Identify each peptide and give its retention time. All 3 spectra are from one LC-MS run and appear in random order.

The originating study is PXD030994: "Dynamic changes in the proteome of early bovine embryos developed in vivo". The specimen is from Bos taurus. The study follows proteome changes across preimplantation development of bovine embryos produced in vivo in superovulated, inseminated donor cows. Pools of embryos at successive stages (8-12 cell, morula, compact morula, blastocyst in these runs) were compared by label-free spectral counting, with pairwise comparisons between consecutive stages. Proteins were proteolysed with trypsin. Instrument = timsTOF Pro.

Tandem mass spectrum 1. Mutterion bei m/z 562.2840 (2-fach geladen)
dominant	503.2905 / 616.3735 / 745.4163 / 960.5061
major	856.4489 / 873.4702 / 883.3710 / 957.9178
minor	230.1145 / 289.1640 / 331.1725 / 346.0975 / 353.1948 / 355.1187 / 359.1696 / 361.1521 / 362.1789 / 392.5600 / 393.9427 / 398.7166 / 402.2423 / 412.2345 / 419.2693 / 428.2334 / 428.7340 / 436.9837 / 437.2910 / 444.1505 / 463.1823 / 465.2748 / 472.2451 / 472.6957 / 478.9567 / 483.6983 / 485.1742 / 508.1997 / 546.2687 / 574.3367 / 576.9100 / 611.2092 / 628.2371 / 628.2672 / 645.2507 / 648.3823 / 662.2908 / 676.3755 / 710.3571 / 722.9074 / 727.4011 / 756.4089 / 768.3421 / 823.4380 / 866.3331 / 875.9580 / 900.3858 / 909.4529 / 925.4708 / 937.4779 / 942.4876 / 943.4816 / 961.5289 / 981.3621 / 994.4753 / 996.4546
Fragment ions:
- y2, 289.16
- b3-H2O, 361.15
- y3, 402.24
- y7-H2O 2+, 428.23
- y8-NH3 2+, 472.25
- y4, 503.29
- b4, 508.20
- y5, 616.37
- y6-H2O, 727.40
- y6, 745.42
- y7-NH3, 856.45
- y7, 873.47
- y8-H2O, 942.49
- y8-NH3, 943.48
- y8, 960.51
Call: YSQELTLNR 99%
tR = 27.8 min

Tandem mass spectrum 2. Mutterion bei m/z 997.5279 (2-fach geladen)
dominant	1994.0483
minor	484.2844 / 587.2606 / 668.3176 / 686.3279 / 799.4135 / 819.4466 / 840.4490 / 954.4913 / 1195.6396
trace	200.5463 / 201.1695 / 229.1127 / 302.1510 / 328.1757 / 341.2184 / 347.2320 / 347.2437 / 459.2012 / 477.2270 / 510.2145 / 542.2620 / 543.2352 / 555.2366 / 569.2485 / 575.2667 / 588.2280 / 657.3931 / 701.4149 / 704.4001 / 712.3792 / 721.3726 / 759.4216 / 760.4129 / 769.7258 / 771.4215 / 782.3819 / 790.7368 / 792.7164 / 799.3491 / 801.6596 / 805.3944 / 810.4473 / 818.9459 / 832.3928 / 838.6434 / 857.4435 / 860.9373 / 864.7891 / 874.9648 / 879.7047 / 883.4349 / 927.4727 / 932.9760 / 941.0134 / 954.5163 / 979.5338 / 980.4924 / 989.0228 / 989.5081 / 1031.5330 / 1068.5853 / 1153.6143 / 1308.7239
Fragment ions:
- b2, 229.11
- int. QVI, 341.22
- y3, 347.23
- b4, 459.20
- y4, 484.28
- b5-H2O, 569.25
- b5, 587.26
- b6-H2O, 668.32
- b6, 686.33
- y12 2+, 704.40
- y13-H2O 2+, 759.42
- a7, 771.42
- b7-NH3, 782.38
- b7, 799.41
- y14-NH3 2+, 810.45
- y14 2+, 818.95
- y7, 840.45
- y15-NH3 2+, 874.96
- b8, 927.47
- y8, 954.49
- p-NH3 2+, 989.02
- y10, 1195.64
- y11, 1308.72
- p, 1994.05
Call: DLETQVIQLNEQVHSLK 99%
tR = 74.6 min

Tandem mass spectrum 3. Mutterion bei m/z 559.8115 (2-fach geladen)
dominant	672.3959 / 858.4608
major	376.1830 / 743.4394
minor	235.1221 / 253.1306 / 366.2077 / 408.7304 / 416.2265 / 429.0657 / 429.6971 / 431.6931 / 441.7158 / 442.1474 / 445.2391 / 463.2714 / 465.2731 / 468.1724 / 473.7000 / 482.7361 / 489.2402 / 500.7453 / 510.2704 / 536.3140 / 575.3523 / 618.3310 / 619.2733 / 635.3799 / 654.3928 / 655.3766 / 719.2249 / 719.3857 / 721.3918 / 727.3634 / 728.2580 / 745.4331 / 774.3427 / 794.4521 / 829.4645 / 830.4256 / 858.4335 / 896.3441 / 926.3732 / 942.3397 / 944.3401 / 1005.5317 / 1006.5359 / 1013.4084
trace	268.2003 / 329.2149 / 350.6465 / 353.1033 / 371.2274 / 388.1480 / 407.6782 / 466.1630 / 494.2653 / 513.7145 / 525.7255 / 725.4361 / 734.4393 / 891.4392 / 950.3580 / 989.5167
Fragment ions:
- b3, 376.18
- y4-NH3, 445.24
- y9-H2O 2+, 494.27
- y5, 575.35
- y6-H2O, 654.39
- y6-NH3, 655.38
- y6, 672.40
- y7-H2O, 725.44
- y7, 743.44
- y8, 858.46
- y9, 1005.53
Call: LFDAPLSISR 99%
tR = 62.7 min